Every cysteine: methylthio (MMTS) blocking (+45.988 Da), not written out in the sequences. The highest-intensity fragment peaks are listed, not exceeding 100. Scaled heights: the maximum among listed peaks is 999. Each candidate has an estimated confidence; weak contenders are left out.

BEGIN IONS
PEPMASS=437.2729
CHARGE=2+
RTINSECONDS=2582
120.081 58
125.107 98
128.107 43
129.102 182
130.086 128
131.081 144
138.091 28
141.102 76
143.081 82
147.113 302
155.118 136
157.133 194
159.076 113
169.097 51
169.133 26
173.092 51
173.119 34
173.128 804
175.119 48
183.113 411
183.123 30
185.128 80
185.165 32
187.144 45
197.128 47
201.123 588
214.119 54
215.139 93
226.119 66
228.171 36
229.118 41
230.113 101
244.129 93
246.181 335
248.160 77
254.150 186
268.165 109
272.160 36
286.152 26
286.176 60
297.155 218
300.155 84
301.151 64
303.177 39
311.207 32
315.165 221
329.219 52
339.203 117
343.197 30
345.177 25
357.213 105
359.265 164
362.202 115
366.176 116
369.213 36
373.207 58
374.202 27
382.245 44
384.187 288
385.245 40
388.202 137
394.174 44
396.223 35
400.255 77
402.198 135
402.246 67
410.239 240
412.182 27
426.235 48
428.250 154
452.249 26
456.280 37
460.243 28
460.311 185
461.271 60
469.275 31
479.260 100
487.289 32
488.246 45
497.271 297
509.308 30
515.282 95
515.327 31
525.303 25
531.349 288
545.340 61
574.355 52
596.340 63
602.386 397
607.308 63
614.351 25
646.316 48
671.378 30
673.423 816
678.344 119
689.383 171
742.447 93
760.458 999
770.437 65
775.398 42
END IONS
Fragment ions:
y8	760.458
y7	673.423
a2	173.128
b2	201.123
b2-H2O	183.113
y6	602.386
y2	246.181
y1	147.113
b6-H2O	497.271
y5	531.349
int AAAT	315.165
b3-H2O	254.150
y4	460.311
y1-H2O	129.102
y3	359.265
int SA-CO	131.081
y1-NH3	130.086
int SA	159.076
int ATI-H2O	268.165
int AATI	357.213
int SAA	230.113
b6	515.282
y8-H2O	742.447
int AAT	244.129
int TI	215.139
int AA	143.081
int AAT-H2O	226.119
int SAAA	301.151
int ATI	286.176
int AAA	214.119
int AT	173.092
int TI-H2O	197.128
int TI-CO	187.144
int ATIV	385.245
y2-H2O	228.171
b3	272.160
b5-H2O	396.223
a6	487.289
b4	343.197
Call: LSAAATIVK
How sure: 0.99
Modified residues: none | Elemental formula: C39H72N10O12 | Precursor mass error: -2.1 ppm | Share of listed intensity explained: 64% | Cleavages seen: 8 of 8 | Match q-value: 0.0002 | Neutral mass: 872.531 Da | Order not fixed by the main ion series: none
Apparently also in the isolation window: IADLVNTK (2+, m/z 437.25): b2 185.128, y2 248.160, b3 300.155, y3 362.202, y4 461.271, y5 574.355, y6 689.383

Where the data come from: The sample derives from Marchantia polymorpha. Enzymatic digestion was performed using trypsin. Fragment spectra were generated by HCD and measured on Orbitrap Exploris 480.